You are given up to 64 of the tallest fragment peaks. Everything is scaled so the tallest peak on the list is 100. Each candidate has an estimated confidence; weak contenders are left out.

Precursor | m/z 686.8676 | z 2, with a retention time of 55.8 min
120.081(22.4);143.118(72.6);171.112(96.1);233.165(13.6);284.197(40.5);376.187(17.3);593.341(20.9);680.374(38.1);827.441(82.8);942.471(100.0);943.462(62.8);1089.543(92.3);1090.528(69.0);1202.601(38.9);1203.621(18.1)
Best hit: AVLFDFSGTLFR (near certain, 99%)
Modified residues: none | Elemental formula: C66H97N15O17 | Monoisotopic mass: 1371.7187 Da | Explained intensity: 74% | Bond coverage: 6 of 11 | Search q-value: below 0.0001 | Source protein: Hydrolase (RAM_44560, A0A9R0UDR1) | Protein positions: 5-16 | Organism: Amycolatopsis mediterranei
Assignments: 120.081 = Imm-F, 143.118 = a2, 171.112 = b2, 284.197 = b3, 376.187 = LFD internal, 593.341 = y5, 680.374 = y6, 827.441 = y7, 942.471 = y8, 1089.543 = y9

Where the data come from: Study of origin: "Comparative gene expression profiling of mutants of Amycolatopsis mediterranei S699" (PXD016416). Species of origin: Amycolatopsis mediterranei S699. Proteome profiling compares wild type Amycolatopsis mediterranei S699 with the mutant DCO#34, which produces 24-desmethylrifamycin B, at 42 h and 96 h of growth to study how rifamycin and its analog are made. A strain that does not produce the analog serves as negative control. The sample: material: cells. The enzyme used for digestion was trypsin. The instrument used was Q Exactive.